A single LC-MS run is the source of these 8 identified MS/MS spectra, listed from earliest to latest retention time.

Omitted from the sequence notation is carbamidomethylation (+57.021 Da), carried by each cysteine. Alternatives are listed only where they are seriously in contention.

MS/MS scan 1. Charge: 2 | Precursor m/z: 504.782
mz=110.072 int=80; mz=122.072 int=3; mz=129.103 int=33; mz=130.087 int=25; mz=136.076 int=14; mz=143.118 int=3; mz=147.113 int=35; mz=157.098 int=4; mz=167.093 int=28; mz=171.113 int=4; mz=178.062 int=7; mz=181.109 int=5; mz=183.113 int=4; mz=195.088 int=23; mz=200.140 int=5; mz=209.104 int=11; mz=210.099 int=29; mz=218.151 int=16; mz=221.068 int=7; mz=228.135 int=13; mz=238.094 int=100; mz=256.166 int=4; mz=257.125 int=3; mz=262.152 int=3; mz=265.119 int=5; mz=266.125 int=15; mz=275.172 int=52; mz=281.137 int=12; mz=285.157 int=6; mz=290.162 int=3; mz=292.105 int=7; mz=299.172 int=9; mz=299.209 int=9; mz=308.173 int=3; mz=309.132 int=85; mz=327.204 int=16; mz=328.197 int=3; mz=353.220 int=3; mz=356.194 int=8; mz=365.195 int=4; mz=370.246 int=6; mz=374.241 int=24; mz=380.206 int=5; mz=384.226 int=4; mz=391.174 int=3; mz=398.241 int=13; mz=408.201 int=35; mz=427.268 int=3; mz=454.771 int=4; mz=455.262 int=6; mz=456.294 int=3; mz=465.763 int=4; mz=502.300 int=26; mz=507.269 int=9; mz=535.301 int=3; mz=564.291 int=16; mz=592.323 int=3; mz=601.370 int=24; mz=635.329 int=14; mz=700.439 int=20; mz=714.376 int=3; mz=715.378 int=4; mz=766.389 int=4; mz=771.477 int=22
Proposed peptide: [+43.0058]-GHAVVGAVGAK, firm
Protein match: Integrin alpha-L (ITGAL, P20701)
Order taken from the database: none
Fragment annotation: {"imm H": 110.072, "y1-H2O+": 129.103, "y1-NH3+": 130.087, "internal-AV-CO": 143.118, "y1+": 147.113, "internal-VG": 157.098, "internal-AV": 171.113, "internal-HA-CO": 181.109, "y2-H2O+": 200.140, "internal-HA": 209.104, "a2+": 210.099, "y2+": 218.151, "internal-VGA": 228.135, "b2+": 238.094, "internal-VVG": 256.166, "y3+": 275.172, "a3+": 281.137, "internal-GAVG": 285.157, "internal-AVGA": 299.172, "internal-HAV": 308.173, "b3+": 309.132, "internal-AVVG": 327.204, "y4+": 374.241, "a4+": 380.206, "b4+": 408.201, "y10++": 454.771, "y6+": 502.300, "b5+": 507.269, "b6+": 564.291, "y7+": 601.370, "b7+": 635.329, "y8+": 700.439, "y9+": 771.477}

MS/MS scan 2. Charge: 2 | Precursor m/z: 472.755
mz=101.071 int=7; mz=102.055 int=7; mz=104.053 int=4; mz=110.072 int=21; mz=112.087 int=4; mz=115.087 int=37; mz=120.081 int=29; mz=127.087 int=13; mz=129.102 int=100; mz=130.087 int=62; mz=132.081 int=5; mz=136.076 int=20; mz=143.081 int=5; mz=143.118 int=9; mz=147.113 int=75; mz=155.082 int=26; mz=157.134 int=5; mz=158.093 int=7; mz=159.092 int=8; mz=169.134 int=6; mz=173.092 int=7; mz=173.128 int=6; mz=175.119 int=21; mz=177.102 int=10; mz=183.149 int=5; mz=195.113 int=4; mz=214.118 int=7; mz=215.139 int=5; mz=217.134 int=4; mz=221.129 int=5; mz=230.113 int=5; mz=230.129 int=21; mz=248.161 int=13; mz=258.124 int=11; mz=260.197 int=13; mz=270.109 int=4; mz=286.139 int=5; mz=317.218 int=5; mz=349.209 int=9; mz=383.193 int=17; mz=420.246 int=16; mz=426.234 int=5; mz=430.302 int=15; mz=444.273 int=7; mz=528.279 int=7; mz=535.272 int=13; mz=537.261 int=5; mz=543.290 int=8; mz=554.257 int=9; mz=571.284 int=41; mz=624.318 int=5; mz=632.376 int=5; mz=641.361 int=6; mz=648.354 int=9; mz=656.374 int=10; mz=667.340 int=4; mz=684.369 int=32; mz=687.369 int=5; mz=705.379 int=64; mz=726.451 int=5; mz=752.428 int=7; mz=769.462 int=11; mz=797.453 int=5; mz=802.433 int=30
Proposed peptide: [+43.0058]-VPGIDATTK, firm
Protein match: Neuroblast differentiation-associated protein AHNAK (AHNAK, Q09666)
Order taken from the database: none
Fragment annotation: {"a1+": 115.087, "y1-H2O+": 129.102, "y1-NH3+": 130.087, "b1+": 143.081, "y1+": 147.113, "y2+": 248.161, "internal-GID": 286.139, "y3+": 349.209, "internal-PGID": 383.193, "y4+": 420.246, "y5+": 535.272, "y6+": 648.354, "y7-H2O+": 687.369, "y7+": 705.379, "y8+": 802.433}

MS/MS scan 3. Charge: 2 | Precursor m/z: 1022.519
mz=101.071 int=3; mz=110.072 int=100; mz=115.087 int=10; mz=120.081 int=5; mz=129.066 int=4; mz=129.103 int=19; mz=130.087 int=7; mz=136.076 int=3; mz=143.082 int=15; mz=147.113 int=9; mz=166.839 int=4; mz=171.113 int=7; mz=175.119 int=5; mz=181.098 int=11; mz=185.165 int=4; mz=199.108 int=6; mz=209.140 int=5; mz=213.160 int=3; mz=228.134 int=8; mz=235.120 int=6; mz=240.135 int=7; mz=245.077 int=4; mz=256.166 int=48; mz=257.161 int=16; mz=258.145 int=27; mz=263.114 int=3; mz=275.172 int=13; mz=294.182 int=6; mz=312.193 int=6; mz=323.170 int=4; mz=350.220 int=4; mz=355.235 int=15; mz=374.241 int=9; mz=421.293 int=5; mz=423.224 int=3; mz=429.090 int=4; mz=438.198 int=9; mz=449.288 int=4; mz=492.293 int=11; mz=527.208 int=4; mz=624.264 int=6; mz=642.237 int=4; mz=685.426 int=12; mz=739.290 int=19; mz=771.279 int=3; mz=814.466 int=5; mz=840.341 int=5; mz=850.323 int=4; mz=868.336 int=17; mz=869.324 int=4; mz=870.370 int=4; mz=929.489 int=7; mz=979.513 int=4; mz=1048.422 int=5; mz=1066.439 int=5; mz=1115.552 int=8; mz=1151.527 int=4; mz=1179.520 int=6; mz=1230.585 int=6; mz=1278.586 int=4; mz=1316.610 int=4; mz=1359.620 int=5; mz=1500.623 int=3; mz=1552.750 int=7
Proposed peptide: [+43.0058]-VLVHPPQDGEDEPTLVQK, firm
Protein match: ATP-dependent Clp protease proteolytic subunit, mitochondrial (CLPP, Q16740)
Order taken from the database: P5-Q7, G9-E10, P13-L15
Fragment annotation: {"imm Q": 101.071, "imm H": 110.072, "a1+": 115.087, "y1-H2O+": 129.103, "y1-NH3+": 130.087, "b1+": 143.082, "y1+": 147.113, "internal-PT-CO": 171.113, "internal-PT-H2O": 181.098, "internal-LV-CO": 185.165, "internal-PT": 199.108, "internal-LV": 213.160, "internal-VQ": 228.134, "internal-HP": 235.120, "internal-ED": 245.077, "b2+": 256.166, "y2-H2O+": 257.161, "y2-NH3+": 258.145, "y2+": 275.172, "internal-PTL-H2O": 294.182, "internal-PTL": 312.193, "internal-PPQ": 323.170, "internal-LVH": 350.220, "b3+": 355.235, "y3+": 374.241, "internal-PPQD": 438.198, "b4+": 492.293, "internal-PQDGE": 527.208, "internal-PPQDGE": 624.264, "internal-PQDGED": 642.237, "y6+": 685.426, "b7+": 814.466, "b8+": 929.489, "b10+": 1115.552, "b11+": 1230.585, "b12+": 1359.620, "y14+": 1552.750}

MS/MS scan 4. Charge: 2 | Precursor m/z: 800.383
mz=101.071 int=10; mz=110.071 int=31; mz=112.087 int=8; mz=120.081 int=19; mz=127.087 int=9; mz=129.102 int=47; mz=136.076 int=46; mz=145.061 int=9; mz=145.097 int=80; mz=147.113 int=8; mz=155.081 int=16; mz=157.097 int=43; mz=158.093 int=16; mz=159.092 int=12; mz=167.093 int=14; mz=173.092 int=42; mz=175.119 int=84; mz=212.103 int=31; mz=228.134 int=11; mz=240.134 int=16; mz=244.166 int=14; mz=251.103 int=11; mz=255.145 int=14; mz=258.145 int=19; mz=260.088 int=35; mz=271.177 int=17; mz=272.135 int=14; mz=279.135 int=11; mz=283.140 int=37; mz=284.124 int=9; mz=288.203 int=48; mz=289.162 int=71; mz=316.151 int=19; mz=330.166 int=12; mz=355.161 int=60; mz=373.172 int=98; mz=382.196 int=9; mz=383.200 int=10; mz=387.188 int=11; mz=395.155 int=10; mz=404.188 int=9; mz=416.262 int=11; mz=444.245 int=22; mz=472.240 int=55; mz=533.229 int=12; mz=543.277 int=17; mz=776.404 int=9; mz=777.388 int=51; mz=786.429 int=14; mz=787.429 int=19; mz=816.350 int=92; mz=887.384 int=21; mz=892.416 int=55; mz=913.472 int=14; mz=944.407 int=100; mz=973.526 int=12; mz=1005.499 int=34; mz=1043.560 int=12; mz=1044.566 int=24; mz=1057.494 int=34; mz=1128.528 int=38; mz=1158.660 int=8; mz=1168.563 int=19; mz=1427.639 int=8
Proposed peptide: [+43.0058]-LTDVAIGAPGEEDNR, firm
Protein match: Integrin alpha-M (ITGAM, P11215)
Order taken from the database: P9-E11
Fragment annotation: {"imm R-NH3": 112.087, "internal-PG-CO": 127.087, "a1+": 129.102, "internal-PG": 155.081, "b1+": 157.097, "y1-NH3+": 158.093, "y1+": 175.119, "b2-H2O+": 240.134, "b2+": 258.145, "y2-NH3+": 272.135, "internal-GAPG": 283.140, "internal-PGE": 284.124, "y2+": 289.162, "internal-TDV": 316.151, "b3-H2O+": 355.161, "b3+": 373.172, "internal-TDVA": 387.188, "y3+": 404.188, "a4+": 444.245, "b4+": 472.240, "y4+": 533.229, "b5+": 543.277, "y7+": 816.350, "y8+": 887.384, "y9+": 944.407, "y10+": 1057.494, "y11+": 1128.528}

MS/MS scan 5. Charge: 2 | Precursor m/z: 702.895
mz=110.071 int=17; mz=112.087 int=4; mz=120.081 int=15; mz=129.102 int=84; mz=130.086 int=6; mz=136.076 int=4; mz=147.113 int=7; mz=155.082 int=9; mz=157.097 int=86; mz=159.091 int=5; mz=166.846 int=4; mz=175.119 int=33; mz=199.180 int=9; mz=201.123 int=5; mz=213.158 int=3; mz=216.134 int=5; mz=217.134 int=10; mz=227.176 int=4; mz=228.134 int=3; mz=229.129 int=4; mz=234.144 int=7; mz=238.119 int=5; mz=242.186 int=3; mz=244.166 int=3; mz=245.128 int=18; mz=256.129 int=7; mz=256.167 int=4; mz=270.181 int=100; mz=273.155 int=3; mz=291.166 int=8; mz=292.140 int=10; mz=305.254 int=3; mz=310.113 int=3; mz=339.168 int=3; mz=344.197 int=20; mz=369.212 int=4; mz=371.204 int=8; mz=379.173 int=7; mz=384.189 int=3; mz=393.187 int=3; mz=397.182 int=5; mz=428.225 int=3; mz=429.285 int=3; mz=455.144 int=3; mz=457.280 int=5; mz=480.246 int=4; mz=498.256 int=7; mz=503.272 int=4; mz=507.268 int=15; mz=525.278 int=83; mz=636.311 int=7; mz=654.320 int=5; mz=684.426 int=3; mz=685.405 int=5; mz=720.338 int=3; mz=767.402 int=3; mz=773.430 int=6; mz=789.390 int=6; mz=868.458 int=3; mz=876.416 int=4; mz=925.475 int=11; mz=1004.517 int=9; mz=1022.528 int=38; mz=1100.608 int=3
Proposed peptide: [+43.0058]-ILIPGTLEPGHSK, firm
Protein match: Myeloid cell surface antigen CD33 (CD33, P20138)
Order taken from the database: none
Fragment annotation: {"imm H": 110.071, "a1+": 129.102, "y1-NH3+": 130.086, "y1+": 147.113, "internal-PG": 155.082, "b1+": 157.097, "internal-LI-CO": 199.180, "y2-H2O+": 216.134, "internal-LI": 227.176, "y2+": 234.144, "internal-PGT-H2O": 238.119, "a2+": 242.186, "internal-PGT": 256.129, "b2+": 270.181, "internal-PGH": 292.140, "internal-IPGT": 369.212, "y3+": 371.204, "internal-PGHS": 379.173, "y4+": 428.225, "internal-PGTLE": 498.256, "y5-H2O+": 507.268, "y5+": 525.278, "y6-H2O+": 636.311, "y6+": 654.320, "y7+": 767.402, "y8+": 868.458, "y9+": 925.475, "y10-H2O+": 1004.517, "y10+": 1022.528}

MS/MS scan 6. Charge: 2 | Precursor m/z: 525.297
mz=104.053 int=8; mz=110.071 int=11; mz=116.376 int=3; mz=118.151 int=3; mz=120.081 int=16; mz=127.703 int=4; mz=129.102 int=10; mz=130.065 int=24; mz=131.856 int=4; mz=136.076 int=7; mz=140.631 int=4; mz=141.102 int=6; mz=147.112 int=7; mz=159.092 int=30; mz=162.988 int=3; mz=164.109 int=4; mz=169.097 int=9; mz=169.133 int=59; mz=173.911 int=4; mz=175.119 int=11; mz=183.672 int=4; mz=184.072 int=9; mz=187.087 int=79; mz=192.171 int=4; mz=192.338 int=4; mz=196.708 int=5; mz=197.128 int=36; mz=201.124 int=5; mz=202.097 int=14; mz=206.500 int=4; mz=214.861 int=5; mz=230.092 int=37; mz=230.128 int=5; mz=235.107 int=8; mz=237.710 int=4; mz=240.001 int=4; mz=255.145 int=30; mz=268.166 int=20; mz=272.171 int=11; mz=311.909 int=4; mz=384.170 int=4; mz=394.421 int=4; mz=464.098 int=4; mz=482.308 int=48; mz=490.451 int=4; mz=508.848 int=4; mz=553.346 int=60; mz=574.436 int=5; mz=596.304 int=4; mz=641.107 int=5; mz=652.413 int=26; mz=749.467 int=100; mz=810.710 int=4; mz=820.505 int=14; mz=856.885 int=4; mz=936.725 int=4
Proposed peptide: [+43.0058]-WAPVAPLPR, firm
Protein match: Kelch repeat and BTB domain-containing protein 11 (KBTBD11, O94819)
Order taken from the database: P6-L7
Fragment annotation: {"internal-AP-CO": 141.102, "imm W": 159.092, "internal-AP": 169.097, "internal-PV-CO": 169.133, "y1+": 175.119, "internal-PV": 197.128, "a1+": 202.097, "b1+": 230.092, "y2-NH3+": 255.145, "internal-APV": 268.166, "y2+": 272.171, "y4+": 482.308, "y5+": 553.346, "y6+": 652.413, "y7+": 749.467, "y8+": 820.505}

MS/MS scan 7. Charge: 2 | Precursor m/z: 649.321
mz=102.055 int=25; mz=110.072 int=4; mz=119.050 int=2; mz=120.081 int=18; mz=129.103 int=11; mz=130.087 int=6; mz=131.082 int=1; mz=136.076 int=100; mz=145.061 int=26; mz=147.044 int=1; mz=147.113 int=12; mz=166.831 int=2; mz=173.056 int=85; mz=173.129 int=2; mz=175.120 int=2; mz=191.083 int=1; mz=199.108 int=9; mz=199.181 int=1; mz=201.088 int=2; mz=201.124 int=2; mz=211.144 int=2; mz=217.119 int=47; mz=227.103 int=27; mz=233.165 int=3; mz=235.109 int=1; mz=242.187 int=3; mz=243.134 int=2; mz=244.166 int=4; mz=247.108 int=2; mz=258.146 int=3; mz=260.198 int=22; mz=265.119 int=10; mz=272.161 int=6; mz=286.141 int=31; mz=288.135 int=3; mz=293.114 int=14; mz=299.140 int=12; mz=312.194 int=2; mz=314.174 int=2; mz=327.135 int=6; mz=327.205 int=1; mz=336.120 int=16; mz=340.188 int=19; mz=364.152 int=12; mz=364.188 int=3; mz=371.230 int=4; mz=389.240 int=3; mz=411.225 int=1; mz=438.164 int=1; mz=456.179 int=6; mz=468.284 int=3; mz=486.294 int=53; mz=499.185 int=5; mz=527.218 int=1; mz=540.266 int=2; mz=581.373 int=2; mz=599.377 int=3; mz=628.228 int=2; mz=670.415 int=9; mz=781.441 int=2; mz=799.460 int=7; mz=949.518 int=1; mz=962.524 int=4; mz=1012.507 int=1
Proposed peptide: [+43.0058]-EYYEALPELK, firm
Protein match: Glycogen phosphorylase, liver form (PYGL, P06737)
Order taken from the database: none
Fragment annotation: {"imm E": 102.055, "y1-H2O+": 129.103, "y1-NH3+": 130.087, "imm Y": 136.076, "a1+": 145.061, "y1+": 147.113, "b1+": 173.056, "internal-PE-CO": 199.108, "internal-EA": 201.088, "internal-LP": 211.144, "internal-PE": 227.103, "y2-H2O+": 242.187, "internal-EL": 243.134, "y2+": 260.198, "internal-YE-CO": 265.119, "internal-YE": 293.114, "internal-YY-CO": 299.140, "internal-EAL": 314.174, "internal-YY": 327.135, "b2+": 336.120, "internal-LPE": 340.188, "internal-YEA": 364.152, "y3-H2O+": 371.230, "y3+": 389.240, "internal-EALP": 411.225, "internal-YYE-H2O": 438.164, "internal-YYE": 456.179, "y4-H2O+": 468.284, "y4+": 486.294, "b3+": 499.185, "internal-YYEA": 527.218, "y5-H2O+": 581.373, "y5+": 599.377, "b4+": 628.228, "y6+": 670.415, "y7-H2O+": 781.441, "y7+": 799.460, "y8+": 962.524}

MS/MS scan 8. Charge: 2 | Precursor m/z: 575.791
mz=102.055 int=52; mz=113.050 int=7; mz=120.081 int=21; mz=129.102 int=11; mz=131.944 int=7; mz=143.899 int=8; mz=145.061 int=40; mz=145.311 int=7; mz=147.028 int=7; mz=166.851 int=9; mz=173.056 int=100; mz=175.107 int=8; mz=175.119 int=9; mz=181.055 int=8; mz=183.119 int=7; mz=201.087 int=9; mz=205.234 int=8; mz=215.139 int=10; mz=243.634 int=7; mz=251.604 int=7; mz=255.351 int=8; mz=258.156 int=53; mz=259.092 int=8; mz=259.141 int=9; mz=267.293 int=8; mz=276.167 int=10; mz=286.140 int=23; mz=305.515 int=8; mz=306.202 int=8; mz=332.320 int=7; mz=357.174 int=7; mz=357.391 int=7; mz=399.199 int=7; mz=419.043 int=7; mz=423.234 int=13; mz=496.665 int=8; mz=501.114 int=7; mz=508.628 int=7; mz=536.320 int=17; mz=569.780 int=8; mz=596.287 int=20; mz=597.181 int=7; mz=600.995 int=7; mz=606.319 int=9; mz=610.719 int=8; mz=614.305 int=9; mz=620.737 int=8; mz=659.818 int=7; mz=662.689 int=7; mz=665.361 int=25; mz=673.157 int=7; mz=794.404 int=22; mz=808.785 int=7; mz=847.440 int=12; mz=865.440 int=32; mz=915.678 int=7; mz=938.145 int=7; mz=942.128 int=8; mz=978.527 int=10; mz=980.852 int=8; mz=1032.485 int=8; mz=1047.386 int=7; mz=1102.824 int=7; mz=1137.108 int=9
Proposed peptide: [+43.0058]-EIAEELFTR, firm
Protein match: AMP deaminase 2 (AMPD2, Q01433)
Order taken from the database: none
Fragment annotation: {"imm E": 102.055, "imm F": 120.081, "a1+": 145.061, "b1+": 173.056, "y1+": 175.119, "internal-AE": 201.087, "y2-H2O+": 258.156, "internal-EE": 259.092, "y2-NH3+": 259.141, "y2+": 276.167, "b2+": 286.140, "b3+": 357.174, "y3+": 423.234, "y4+": 536.320, "y5+": 665.361, "y6+": 794.404, "y7+": 865.440, "y8+": 978.527}

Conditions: Taxonomy: Homo sapiens. Recorded for this sample: clinical group: histologically normal; time: adult; material: monocytes; extract: basic reversed-phase peptide fractionation; method: basic reversed-phase fractionation, LTQ Orbitrap Velos; fraction: 17. Digestion: trypsin. Dissociation method: HCD.